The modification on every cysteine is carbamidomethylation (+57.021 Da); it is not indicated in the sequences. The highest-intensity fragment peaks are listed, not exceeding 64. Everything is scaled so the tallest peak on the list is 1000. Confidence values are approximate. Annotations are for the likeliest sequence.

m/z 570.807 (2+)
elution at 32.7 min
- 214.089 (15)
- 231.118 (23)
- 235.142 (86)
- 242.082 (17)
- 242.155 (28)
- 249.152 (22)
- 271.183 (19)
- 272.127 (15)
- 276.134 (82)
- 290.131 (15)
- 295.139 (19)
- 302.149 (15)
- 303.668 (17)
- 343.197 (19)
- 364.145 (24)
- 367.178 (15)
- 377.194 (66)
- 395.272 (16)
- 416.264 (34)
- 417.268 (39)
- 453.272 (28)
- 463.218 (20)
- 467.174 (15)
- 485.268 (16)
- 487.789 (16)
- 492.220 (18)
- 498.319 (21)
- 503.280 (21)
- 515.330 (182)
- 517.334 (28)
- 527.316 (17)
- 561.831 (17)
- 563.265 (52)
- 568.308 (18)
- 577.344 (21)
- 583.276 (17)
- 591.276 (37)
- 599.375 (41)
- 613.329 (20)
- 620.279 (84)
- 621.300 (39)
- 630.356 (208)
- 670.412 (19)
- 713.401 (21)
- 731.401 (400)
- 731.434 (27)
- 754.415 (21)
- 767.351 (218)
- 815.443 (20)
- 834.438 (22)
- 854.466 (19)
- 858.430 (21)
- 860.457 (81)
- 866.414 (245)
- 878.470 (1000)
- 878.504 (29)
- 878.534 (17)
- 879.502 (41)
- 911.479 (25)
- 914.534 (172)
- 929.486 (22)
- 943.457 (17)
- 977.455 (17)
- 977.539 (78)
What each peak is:
416.264	y3 +QLR
515.330	y4 +V
630.356	y5 +D
731.401	y6 +T
878.470	y7 +F
977.539	y8 +V
613.329	y5-17
713.401	y6-18
860.457	y7-18
235.142	a2
463.218	int VFTD
Sequence: YVFTDVQLR, probability 99%
PTMs: none | Chemical formula: C53H81N13O15 | Monoisotopic mass: 1139.5975 Da | Share of listed intensity explained: 53% | Backbone bonds with an ion: 6 of 8 | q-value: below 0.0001 | Protein match: 6-phospho-beta-glucosidase BglA (bglA, Q46829) | Species: Escherichia coli | Neutral mass: 1139.599 Da | Residues the ladder does not order: Q7-R9
Another precursor seems to contribute: FQVFGADAMR (2+, m/z 571.28): b2 276.134, y3 377.194, y4 492.220, y6 620.279, y7 767.351, y8 866.414

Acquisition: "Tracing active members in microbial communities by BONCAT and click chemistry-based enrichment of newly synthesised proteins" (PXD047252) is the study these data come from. Species in the dataset: Saccharomyces cerevisiae and Escherichia coli str. K-12 substr. W3110. Recorded for this sample: extract: newly synthesised protein eluate (amino acid-blocked streptavidin beads). Protease used: trypsin. For these measurements the instrument was Bruker Daltonics timsTOF series.